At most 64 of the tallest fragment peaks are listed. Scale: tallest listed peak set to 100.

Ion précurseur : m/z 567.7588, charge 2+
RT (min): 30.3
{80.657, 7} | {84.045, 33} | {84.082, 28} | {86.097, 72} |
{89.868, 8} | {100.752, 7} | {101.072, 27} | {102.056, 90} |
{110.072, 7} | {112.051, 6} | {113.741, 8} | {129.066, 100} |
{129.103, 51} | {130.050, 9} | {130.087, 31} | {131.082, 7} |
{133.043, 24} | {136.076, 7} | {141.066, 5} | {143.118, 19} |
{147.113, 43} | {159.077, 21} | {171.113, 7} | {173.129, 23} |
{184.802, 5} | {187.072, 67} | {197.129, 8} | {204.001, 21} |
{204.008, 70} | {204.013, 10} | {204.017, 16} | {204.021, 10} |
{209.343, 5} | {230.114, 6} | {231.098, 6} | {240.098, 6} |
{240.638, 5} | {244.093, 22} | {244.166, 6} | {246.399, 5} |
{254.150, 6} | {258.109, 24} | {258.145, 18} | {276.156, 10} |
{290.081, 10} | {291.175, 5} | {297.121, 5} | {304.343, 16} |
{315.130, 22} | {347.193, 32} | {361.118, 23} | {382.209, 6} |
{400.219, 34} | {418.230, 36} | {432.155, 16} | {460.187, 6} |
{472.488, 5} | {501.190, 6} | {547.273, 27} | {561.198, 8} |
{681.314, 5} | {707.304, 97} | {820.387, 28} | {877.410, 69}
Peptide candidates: unknown
Neutral mass: 1133.503 Da

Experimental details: The proteins were cleaved with trypsin. The mass spectrometer used for acquisition was Q Exactive.